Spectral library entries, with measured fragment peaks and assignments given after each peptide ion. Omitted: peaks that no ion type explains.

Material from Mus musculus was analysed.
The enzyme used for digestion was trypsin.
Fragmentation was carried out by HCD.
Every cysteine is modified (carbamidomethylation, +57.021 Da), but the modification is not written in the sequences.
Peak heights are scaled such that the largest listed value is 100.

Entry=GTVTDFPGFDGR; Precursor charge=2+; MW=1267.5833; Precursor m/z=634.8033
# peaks
- 648.31	100 <y6>
- 795.38	46 <y7>
- 232.14	32 <y2>
- 1011.46	22 <y9>
- 240.14	22 <b3-H2O>
- 910.41	19 <y8>
- 551.26	12 <y5>
- 201.12	9 <int(TV)>
- 324.66	8 <y6++>
- 120.08	7 <imm(F)>
- 359.20	6 <b4>
- 159.08	6 <b2>
- 316.15	6 <int(VTD)>
- 173.13	6 <int(TV-CO)>
- 417.18	6 <int(DFPG)>
- 298.14	5 <int(VTD-H2O)>
- 603.28	5 <b6-H2O>
- 341.18	4 <b4-H2O>
- 456.21	4 <b5-H2O>
- 631.29	4 <y6-NH3>
- 141.07	4 <b2-H2O>
- 347.17	4 <y3>
- 217.08	4 <int(TD)>
- 777.37	4 <y7-H2O>
- 398.20	4 <y7++>
- 131.08	4 <a2>
- 183.11	3 <int(TV-H2O)>
- 175.12	3 <y1>
- 474.22	3 <b5>
- 630.31	2 <y6-H2O>
- 494.24	2 <y4>
//
P(correct): 99%